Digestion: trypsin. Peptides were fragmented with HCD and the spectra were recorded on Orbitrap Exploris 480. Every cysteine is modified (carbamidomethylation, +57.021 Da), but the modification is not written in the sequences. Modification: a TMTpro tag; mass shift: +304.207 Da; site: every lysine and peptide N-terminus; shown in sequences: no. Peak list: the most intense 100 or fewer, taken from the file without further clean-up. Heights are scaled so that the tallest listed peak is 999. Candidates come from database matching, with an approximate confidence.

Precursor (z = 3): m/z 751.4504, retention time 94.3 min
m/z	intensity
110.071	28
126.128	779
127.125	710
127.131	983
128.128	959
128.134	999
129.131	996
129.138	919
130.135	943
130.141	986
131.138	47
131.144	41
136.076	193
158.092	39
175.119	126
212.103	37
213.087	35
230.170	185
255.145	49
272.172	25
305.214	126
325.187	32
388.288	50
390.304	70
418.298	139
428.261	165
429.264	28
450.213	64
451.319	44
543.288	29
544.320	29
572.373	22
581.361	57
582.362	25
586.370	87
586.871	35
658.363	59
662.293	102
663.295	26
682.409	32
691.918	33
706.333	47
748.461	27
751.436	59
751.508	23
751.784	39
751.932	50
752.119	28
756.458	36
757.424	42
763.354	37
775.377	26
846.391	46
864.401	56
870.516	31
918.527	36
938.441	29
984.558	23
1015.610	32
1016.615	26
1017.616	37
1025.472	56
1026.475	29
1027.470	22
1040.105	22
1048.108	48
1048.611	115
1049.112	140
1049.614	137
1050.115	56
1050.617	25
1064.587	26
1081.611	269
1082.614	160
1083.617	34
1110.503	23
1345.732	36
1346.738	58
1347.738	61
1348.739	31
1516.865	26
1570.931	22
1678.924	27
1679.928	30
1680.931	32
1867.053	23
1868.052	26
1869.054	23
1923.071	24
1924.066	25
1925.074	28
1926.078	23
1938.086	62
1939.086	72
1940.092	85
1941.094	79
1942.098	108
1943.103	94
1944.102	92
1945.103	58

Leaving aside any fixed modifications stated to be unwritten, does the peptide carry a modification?
No, nothing to report.

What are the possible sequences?
LYTGKPNLVNGLQAR
Chance of being right: 99%
Competing matches: n/a

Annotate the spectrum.
y1 (175.119), y5 (544.320), y6 (658.363), y7 (757.424), y8 (870.516), y9 (984.558), y10 (1081.611), y12 (1570.931), b1 (418.298), b2 (581.361), b3 (682.409), b5(2+) (586.370), b7(2+) (691.918), b8(2+) (748.461), y1-17 (158.092), y10-17 (1064.587), a1 (390.304), internal PNL (325.187), immonium Y (136.076), cleaved tag (305.214), reporter ion (126.128), reporter ion (127.125), reporter ion (127.131), reporter ion (128.128), reporter ion (128.134), reporter ion (129.131), reporter ion (129.138), reporter ion (130.135), reporter ion (130.141), reporter ion (131.138), reporter ion (131.144), b2 isotope (582.362), b5(2+) isotope (586.871), y10 isotope (1082.614), y10 2nd isotope (1083.617)
Likely also present: DNGDGTYTVSYLPDMSGR/3 at m/z 751.35, with y4 (450.213), y6 (662.293), b4 (706.333), b5 (763.354), y7 (775.377), b6 (864.401), y8 (938.441), y9 (1025.472), b7 (1027.470)